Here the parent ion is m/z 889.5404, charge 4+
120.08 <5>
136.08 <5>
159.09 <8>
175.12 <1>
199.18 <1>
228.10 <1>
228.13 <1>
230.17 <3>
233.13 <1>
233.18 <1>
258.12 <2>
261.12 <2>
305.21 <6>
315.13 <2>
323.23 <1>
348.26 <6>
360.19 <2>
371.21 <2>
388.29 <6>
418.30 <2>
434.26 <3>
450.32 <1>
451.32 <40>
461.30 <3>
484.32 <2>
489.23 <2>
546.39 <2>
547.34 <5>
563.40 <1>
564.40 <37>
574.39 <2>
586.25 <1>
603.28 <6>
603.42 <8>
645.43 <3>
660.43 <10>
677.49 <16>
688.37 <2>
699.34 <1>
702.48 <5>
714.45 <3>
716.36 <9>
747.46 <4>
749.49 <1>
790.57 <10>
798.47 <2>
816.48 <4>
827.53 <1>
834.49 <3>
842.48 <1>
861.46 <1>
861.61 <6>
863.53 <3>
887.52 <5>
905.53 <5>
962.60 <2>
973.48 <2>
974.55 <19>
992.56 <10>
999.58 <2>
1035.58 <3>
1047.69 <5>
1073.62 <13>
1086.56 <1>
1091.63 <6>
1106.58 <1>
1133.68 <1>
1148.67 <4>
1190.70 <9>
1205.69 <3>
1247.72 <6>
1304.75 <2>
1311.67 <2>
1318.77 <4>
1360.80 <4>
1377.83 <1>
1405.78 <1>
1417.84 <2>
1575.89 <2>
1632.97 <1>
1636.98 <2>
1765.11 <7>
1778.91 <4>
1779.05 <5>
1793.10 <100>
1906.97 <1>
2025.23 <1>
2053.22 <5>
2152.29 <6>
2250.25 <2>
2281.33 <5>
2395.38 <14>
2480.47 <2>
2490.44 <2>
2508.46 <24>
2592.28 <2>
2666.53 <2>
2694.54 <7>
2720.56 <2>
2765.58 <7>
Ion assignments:
| m/z | ion |
|---|---|
| 136.08 | imm(Y) |
| 159.09 | imm(W) |
| 228.13 | int(NI) |
| 233.13 | int(PY-CO) |
| 258.12 | int(WA) |
| 261.12 | int(PY) |
| 305.21 | intact tag |
| 360.19 | int(PYV) |
| 371.21 | int(IWA) |
| 434.26 | b1 |
| 451.32 | y1 |
| 489.23 | int(PYVE) |
| 546.39 | y2-H2O |
| 547.34 | b2 |
| 564.40 | y2 |
| 603.28 | int(PYVEN) |
| 603.42 | int(GLK(+304.21)) |
| 660.43 | b3 |
| 677.49 | y3 |
| 702.48 | int(VGLK(+304.21)) |
| 716.36 | int(PYVENI) |
| 747.46 | b4 |
| 790.57 | y4 |
| 816.48 | b5-H2O |
| 834.49 | b5 |
| 861.61 | y5 |
| 887.52 | b6-H2O |
| 905.53 | b6 |
| 974.55 | b7-H2O |
| 992.56 | b7 |
| 1047.69 | y6 |
| 1073.62 | b8-H2O |
| 1091.63 | b8 |
| 1190.70 | b9 |
| 1247.72 | b10 |
| 1360.80 | b11 |
| 1765.11 | a12 |
| 1793.10 | b12 |
| 2025.23 | a14 |
| 2053.22 | b14 |
| 2152.29 | b15 |
| 2281.33 | b16 |
| 2395.38 | b17 |
| 2480.47 | a18 |
| 2490.44 | b18-H2O |
| 2508.46 | b18 |
| 2666.53 | a19 |
| 2694.54 | b19 |
| 2765.58 | b20 |
Matches:
1. (+304.21)-EIISSASVVGLK(+304.21)PYVENIWALLLK(+304.21) (99%)
Calculated mass: 3554.1309 Da; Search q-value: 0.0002; Protein: Cullin-associated NEDD8-dissociated protein 1 (Cand1, P97536); Residues the ladder does not order: P13-Y14

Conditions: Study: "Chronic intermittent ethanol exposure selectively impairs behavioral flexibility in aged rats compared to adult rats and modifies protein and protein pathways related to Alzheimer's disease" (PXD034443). organism=Rattus norvegicus. Digestion of the proteins employed trypsin. Instrument = Q Exactive HF.